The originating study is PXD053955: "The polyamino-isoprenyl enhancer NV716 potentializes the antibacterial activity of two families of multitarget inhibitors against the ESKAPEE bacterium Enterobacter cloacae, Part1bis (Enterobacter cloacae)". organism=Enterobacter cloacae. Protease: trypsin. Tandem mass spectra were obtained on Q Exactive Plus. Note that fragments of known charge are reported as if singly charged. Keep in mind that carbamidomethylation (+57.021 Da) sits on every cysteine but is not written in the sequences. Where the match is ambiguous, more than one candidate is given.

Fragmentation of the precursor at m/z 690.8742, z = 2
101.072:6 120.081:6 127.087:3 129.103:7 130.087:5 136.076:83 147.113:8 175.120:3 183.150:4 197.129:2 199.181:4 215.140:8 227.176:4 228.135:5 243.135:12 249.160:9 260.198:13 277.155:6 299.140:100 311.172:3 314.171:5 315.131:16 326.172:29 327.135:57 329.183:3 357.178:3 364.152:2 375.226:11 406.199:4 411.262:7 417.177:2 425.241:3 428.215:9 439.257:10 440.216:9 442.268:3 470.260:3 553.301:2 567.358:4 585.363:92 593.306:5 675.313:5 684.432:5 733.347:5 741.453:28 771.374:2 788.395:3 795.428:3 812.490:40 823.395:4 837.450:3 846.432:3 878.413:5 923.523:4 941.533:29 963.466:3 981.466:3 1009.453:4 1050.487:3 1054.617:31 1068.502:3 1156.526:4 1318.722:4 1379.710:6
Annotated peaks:
147.113: y1
260.198: y2
375.226: y3
585.363: y5
684.432: y6
741.453: y7
812.490: y8
941.533: y9
1054.617: y10
327.135: b2
440.216: b3
129.103: y1-H2O
130.087: y1-NH3
567.358: y5-H2O
923.523: y9-H2O
299.140: a2
197.129: VP internal
215.140: LE-CO internal
228.135: AGV internal
243.135: LE internal
249.160: YL-CO internal
277.155: YL internal
314.171: LEA internal
326.172: PID internal
357.178: EAGV internal
406.199: YLE internal
425.241: VPID internal
439.257: PIDI internal
136.076: imm. Y
Best match: YYLEAGVPIDIK
How sure: very strong
PTMs: none
Calculated monoisotopic mass: 1379.7337 Da
Share of listed intensity explained: 81%
Backbone bonds with an ion: 9 of 11
Residues the ladder does not order: P8-I9